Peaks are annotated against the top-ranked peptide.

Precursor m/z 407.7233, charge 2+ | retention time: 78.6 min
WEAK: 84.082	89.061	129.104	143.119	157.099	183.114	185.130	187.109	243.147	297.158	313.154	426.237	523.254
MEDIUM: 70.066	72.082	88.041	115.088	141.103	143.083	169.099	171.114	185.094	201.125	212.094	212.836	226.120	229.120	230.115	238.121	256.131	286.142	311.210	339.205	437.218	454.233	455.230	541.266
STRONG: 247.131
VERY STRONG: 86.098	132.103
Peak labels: 70.07 = imm P; 86.10 = imm L/I; 88.04 = imm D; 115.09 = a(2); 132.10 = y(1); 141.10 = PA-CO internal; 143.08 = b(2); 143.12 = GL-CO internal; 157.10 = SP-CO internal; 169.10 = PA internal; 171.11 = GL internal; 185.09 = SP internal; 226.12 = PAG internal; 229.12 = y(2)-H2O; 230.12 = b(3); 238.12 = ASP-H2O internal; 247.13 = y(2); 256.13 = ASP internal; 286.14 = GLD internal; 313.15 = SPAG internal; 339.21 = PAGL internal; 437.22 = b(6)-H2O; 454.23 = PAGLD internal; 455.23 = b(6)
ID: AASPAGLDL - 0.99
Mods: none | Elemental formula: C35H59N9O13 | Monoisotopic mass: 813.4232 Da | Mass error: +10.8 ppm | Explained intensity: 82% | Cleavages seen: 5 of 8 | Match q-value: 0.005 | Source protein: Zinc finger and BTB domain-containing protein 7B (ZBTB7B, O15156) | Protein positions: 478-486 | Observed mass: 813.432 Da | Order not fixed by the main ion series: P4-G6

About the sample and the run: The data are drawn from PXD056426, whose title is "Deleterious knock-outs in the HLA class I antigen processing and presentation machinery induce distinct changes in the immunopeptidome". In terms of species, the sample is from Homo sapiens. Sample details: strain: HAP1; material: cultured cells; extract: HLA class I immunopeptides (W6/32 immunoprecipitation). Peptides analyzed as is, no protease digest. Tandem mass spectra were obtained on Q Exactive HF by means of HCD fragmentation.